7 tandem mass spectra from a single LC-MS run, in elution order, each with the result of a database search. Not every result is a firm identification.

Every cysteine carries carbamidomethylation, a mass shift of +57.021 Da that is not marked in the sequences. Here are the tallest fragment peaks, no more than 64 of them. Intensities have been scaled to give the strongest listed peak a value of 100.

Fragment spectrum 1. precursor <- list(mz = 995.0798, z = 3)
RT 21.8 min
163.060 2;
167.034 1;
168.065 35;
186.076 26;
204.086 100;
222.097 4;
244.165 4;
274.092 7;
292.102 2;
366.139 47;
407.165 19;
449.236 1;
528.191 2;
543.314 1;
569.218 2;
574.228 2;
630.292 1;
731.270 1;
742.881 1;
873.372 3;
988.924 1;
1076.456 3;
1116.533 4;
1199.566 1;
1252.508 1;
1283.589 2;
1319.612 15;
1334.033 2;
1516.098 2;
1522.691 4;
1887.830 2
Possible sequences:
1) NECGILADPK, glycosylated (about 1867 Da of glycan, composition uncertain) (90%)
Fragment matches: 168.065 (oxonium HexNAc-2H2O); 186.076 (oxonium HexNAc-H2O); 204.086 (oxonium HexNAc); 244.165 (y_2); 366.139 (oxonium HexHexNAc); 528.191 (oxonium Hex2HexNAc); 543.314 (y_5); 574.228 (b_5); 873.372 (b_8); 1116.533 (Y0); 1319.612 (Y1); 1522.691 (Y2)

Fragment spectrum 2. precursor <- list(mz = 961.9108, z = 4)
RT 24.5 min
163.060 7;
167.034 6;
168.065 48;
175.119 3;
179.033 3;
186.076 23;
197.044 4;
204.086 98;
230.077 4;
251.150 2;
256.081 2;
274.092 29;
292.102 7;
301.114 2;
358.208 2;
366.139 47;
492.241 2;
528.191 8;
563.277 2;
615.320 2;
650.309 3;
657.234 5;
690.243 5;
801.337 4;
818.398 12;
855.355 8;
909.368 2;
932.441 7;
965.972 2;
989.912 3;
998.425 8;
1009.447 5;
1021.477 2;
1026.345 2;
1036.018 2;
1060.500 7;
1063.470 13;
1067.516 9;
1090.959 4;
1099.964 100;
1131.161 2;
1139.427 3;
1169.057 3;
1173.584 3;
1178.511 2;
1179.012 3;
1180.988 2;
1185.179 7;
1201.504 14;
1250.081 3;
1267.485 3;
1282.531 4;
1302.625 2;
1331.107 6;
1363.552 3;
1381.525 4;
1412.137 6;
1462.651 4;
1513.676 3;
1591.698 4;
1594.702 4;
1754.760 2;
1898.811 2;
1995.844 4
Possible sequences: unassigned

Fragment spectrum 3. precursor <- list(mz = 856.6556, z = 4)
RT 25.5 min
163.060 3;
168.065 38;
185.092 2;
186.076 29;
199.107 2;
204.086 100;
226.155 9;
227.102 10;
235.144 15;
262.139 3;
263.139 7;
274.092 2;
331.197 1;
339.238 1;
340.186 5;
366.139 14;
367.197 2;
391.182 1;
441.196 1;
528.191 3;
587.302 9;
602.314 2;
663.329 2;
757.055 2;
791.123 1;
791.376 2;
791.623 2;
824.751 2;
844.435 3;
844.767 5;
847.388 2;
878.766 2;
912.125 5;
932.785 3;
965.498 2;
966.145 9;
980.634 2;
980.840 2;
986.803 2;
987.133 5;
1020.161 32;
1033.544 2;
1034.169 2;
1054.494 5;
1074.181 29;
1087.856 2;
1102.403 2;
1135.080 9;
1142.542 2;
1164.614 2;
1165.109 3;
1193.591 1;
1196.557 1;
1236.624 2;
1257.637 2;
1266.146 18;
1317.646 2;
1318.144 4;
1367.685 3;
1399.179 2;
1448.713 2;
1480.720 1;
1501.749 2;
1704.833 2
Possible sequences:
1) VYPELPKPSISSN[Glycan:HexNAc3Hex3]NSKPVEDK (90%)
Elemental formula: C145H235N29O65
Matched intensity: 83%
Fragment matches: 168.065 (oxonium HexNAc-2H2O); 185.092 (PS internal); 186.076 (oxonium HexNAc-H2O); 199.107 (PE-CO internal); 204.086 (oxonium HexNAc); 226.155 (PK internal); 227.102 (PE internal); 235.144 (a_2); 262.139 (y_2); 263.139 (b_2); 339.238 (LPK internal); 340.186 (PEL internal); 366.139 (oxonium HexHexNAc); 391.182 (y_3); 441.196 (PVED internal); 528.191 (oxonium Hex2HexNAc); 587.302 (y_5); 602.314 (b_5); 844.435 (Y1 3+); 844.767 (Y1 3+ 13C); 912.125 (Y2 3+); 966.145 (Y3 3+); 1020.161 (Y4 3+); 1033.544 (y_19 2+); 1074.181 (Y5 3+); 1164.614 (Y0 2+); 1165.109 (Y0 2+ 13C); 1266.146 (Y1 2+); 1367.685 (Y2 2+); 1448.713 (Y3 2+); 1501.749 (y_14)

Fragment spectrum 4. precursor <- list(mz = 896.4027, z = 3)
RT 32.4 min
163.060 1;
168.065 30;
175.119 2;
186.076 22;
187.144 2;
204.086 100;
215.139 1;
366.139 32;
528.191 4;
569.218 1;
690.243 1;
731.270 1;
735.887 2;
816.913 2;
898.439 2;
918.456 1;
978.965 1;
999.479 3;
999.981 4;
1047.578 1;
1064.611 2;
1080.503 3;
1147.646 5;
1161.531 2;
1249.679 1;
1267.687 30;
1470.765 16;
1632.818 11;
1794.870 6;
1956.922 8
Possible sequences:
1) TLTLFN[Glycan:HexNAc4Hex5]VTR (90%)
Elemental formula: C110H183N17O59
Matched intensity: 91%
Fragment matches: 168.065 (oxonium HexNAc-2H2O); 175.119 (y_1); 186.076 (oxonium HexNAc-H2O); 187.144 (a_2); 204.086 (oxonium HexNAc); 215.139 (b_2); 366.139 (oxonium HexHexNAc); 528.191 (oxonium Hex2HexNAc); 735.887 (Y2 2+); 816.913 (Y3 2+); 978.965 (Y5 2+); 1064.611 (Y0); 1267.687 (Y1); 1470.765 (Y2); 1632.818 (Y3); 1794.870 (Y4); 1956.922 (Y5)

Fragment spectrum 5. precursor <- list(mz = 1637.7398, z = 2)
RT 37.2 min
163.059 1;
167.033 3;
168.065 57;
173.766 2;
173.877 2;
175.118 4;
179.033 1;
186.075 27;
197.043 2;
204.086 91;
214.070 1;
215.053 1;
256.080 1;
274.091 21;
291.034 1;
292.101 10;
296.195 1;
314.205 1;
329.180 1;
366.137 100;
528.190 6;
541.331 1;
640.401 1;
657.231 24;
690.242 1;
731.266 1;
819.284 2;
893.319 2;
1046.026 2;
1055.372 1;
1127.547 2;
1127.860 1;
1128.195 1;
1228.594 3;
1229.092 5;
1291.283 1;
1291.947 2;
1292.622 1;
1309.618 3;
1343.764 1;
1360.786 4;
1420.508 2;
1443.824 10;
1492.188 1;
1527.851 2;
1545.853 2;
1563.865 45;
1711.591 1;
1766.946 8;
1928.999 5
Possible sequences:
1) VITVQVAN[Glycan:HexNAc4Hex5NeuAc1]FTLR (90%)
Elemental formula: C135H224N22O70
Matched intensity: 87%
Fragment matches: 168.065 (oxonium HexNAc-2H2O); 175.118 (y_1); 186.075 (oxonium HexNAc-H2O); 204.086 (oxonium HexNAc); 274.091 (oxonium NeuAc-H2O); 292.101 (oxonium NeuAc); 296.195 (b_3-H2O); 314.205 (b_3); 329.180 (TVQ internal); 366.137 (oxonium HexHexNAc); 528.190 (oxonium Hex2HexNAc); 541.331 (b_5); 640.401 (b_6); 657.231 (oxonium HexHexNAcNeuAc); 1046.026 (Y4 2+); 1360.786 (Y0); 1563.865 (Y1); 1766.946 (Y2); 1928.999 (Y3)

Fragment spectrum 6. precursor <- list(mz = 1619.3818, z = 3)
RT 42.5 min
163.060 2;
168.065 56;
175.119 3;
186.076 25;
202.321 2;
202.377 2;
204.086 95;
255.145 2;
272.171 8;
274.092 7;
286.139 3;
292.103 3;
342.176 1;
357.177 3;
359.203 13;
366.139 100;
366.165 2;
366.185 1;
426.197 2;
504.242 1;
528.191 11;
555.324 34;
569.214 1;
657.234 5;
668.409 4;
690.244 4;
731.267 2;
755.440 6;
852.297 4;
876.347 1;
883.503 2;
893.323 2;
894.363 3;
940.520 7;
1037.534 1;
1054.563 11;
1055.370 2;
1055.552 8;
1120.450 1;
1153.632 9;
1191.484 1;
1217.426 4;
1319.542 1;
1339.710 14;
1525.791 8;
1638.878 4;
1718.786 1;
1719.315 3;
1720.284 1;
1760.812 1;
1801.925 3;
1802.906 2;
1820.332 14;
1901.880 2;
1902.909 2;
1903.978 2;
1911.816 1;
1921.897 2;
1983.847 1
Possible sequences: no reliable match

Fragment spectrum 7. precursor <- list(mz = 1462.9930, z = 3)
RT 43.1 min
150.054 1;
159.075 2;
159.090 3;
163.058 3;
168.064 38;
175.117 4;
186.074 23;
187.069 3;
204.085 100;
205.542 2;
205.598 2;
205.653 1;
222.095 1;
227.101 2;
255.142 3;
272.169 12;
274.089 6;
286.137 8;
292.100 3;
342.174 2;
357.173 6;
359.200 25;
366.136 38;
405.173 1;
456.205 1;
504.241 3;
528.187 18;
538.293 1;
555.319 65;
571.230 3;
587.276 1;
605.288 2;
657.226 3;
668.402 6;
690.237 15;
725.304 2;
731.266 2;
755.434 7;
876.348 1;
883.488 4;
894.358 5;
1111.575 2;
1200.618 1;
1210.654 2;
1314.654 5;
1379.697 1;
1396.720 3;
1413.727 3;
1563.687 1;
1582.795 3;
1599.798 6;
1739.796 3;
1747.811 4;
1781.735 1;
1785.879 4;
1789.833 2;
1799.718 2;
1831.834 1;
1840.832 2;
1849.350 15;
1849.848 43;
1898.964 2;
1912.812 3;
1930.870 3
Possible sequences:
1) DAVAFTCEPETQDATYLWWVNNQSLPVSPR with an N-glycan of about 892 Da, composition not settled (90%)
Fragment matches: 159.075 (a_2); 159.090 (W immonium); 168.064 (oxonium HexNAc-2H2O); 175.117 (y_1); 186.074 (oxonium HexNAc-H2O); 187.069 (b_2); 204.085 (oxonium HexNAc); 227.101 (EP internal); 255.142 (y_2-NH3); 272.169 (y_2); 286.137 (b_3); 342.174 (y_3-NH3); 357.173 (b_4); 359.200 (y_3); 366.136 (oxonium HexHexNAc); 456.205 (PETQ internal); 504.241 (b_5); 528.187 (oxonium Hex2HexNAc); 538.293 (y_5-NH3); 555.319 (y_5); 571.230 (PETQD internal); 587.276 (b_6-H2O); 605.288 (b_6); 668.402 (y_6); 755.434 (y_7); 876.348 (b_8-H2O); 883.488 (y_8); 894.358 (b_8); 1111.575 (y_10); 1379.697 (y_12-NH3); 1396.720 (y_12); 1582.795 (y_13); 1747.811 (Y0 2+); 1799.718 (b_16); 1849.350 (Y1 2+); 1849.848 (Y1 2+ 13C); 1912.812 (b_17)

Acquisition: Tissue samples come in paired C and N pieces from nine donors (G2–G10), possibly cancer and adjacent normal tissue. Plasma and RB samples were processed in triplicate with additional pretreatment variants (SMSC, RPR). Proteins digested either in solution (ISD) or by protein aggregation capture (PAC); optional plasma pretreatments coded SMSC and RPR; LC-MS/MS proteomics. The enzyme used for digestion was trypsin. Fragmentation type: HCD.